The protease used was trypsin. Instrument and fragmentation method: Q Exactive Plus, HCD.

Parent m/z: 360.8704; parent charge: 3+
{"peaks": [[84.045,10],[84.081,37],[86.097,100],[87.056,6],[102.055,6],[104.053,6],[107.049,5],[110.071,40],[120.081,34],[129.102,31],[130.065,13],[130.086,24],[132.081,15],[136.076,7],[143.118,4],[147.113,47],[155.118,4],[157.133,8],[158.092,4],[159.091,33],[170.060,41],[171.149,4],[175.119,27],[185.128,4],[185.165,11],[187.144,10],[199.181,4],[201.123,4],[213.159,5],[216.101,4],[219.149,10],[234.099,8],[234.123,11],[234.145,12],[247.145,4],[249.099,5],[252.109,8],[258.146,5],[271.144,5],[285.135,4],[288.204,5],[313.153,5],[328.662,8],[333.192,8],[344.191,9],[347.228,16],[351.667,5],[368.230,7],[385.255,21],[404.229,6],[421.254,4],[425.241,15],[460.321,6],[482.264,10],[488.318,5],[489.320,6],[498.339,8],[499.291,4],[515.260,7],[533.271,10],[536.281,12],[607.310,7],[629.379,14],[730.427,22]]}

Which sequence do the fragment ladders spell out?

The precursor m/z of 360.8704 at charge 3+ translates to a neutral mass of 1079.589 Da.

From a start of water plus a proton (19.018), the y ions read from the C-terminal end:
y1 175.119: +156.101 = R
y2 288.204: +113.085 = L/I
y3 385.255: +97.051 = P
y4 498.339: +113.084 = L/I
y5 629.379: +131.040 = M
y6 730.427: +101.048 = T
Taking the last y ion from MH+ leaves 350.17 = an open gap

That gives [350.17 Da]TMLPLR; these steps do not settle the rest. Any L could be I.

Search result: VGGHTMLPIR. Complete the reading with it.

Gap 350.17 -> VGGH (350.170)
Whole peptide: calculated 1079.591 Da, measured 1079.589.

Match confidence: 0.99
Peaks accounted for:
86.097 → imm L/I
104.053 → imm M
110.071 → imm H
129.102 → a2
158.092 → y1-NH3
175.119 → y1
252.109 → internal-GGH
288.204 → y2
368.230 → y3-NH3
385.255 → y3
425.241 → y7-H2O++
482.264 → y9-H2O++
498.339 → y4
629.379 → y5
730.427 → y6